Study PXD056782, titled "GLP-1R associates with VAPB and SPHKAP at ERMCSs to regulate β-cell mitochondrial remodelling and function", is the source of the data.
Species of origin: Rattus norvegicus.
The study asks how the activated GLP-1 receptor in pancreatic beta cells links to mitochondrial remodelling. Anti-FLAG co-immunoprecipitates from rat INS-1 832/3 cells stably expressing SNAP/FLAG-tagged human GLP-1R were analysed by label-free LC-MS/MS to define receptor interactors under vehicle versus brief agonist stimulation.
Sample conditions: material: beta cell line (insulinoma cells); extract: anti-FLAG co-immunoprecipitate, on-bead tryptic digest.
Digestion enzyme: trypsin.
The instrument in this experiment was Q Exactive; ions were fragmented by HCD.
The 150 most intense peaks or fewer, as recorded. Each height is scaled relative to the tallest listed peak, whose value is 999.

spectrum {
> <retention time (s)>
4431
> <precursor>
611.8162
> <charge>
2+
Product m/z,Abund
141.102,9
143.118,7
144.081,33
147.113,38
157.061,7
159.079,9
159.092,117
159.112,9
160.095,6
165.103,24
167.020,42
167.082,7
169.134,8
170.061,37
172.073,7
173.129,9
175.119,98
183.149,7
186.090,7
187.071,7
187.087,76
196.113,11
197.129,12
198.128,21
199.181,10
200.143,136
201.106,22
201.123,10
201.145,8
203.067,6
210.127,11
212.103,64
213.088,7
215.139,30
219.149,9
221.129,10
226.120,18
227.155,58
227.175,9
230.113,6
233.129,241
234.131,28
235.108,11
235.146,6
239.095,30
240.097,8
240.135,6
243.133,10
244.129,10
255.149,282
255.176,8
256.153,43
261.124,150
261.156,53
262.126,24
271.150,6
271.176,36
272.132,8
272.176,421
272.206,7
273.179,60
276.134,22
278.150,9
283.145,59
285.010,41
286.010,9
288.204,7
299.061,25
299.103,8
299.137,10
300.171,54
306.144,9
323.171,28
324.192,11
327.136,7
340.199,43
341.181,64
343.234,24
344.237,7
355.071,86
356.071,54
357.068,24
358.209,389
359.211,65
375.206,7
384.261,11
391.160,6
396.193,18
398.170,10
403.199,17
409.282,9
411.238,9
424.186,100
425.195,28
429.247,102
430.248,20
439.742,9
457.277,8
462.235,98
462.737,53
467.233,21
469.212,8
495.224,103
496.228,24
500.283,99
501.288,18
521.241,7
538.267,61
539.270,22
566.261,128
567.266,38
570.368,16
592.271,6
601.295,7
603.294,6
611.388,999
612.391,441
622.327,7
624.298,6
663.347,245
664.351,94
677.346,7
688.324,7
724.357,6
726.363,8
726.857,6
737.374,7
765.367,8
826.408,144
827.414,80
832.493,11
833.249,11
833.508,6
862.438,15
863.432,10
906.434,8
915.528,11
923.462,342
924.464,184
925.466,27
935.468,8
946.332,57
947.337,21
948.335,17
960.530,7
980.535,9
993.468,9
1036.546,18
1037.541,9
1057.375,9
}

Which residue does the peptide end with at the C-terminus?
Lysine (K).

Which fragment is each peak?
147.113 = y1 +K | 261.156 = y2 +N | 358.209 = y3 +P | 429.247 = y4 +A | 500.283 = y5 +A | 663.347 = y6 +Y | 826.408 = y7 +Y | 923.462 = y8 +P | 462.235 = y8^2 | 1036.546 = y9 +L | 300.171 = b2 +WL | 244.129 = y2-NH3 | 340.199 = y3-H2O | 341.181 = y3-NH3 | 411.238 = y4-H2O | 906.434 = y8-NH3 | 272.176 = a2 | 212.103 = int PN | 233.129 = int PY-CO | 235.108 = int YA | 240.135 = int AAP | 261.124 = int PY | 299.137 = int YY-CO | 306.144 = int YAA | 327.136 = int YY | 398.170 = int YYA | 403.199 = int YAAP | 424.186 = int PYY | 469.212 = int YYAA | 495.224 = int PYYA | 566.261 = int PYYAA | 159.092 = W immonium | 160.095 = W immonium M+1 | 234.131 = int PY-CO M+1 | 262.126 = int PY M+1 | 273.179 = a2 M+1 | 359.211 = y3 M+1 | 430.248 = y4 M+1 | 462.737 = y8^2 M+1 | 496.228 = int PYYA M+1 | 501.288 = y5 M+1 | 567.266 = int PYYAA M+1 | 664.351 = y6 M+1 | 827.414 = y7 M+1 | 924.464 = y8 M+1 | 925.466 = y8 M+2 | 1037.541 = y9 M+1

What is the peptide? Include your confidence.
  WLPYYAAPNK 0.99

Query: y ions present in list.
y1, y2, y3, y4, y5, y6, y7, y8 and y9.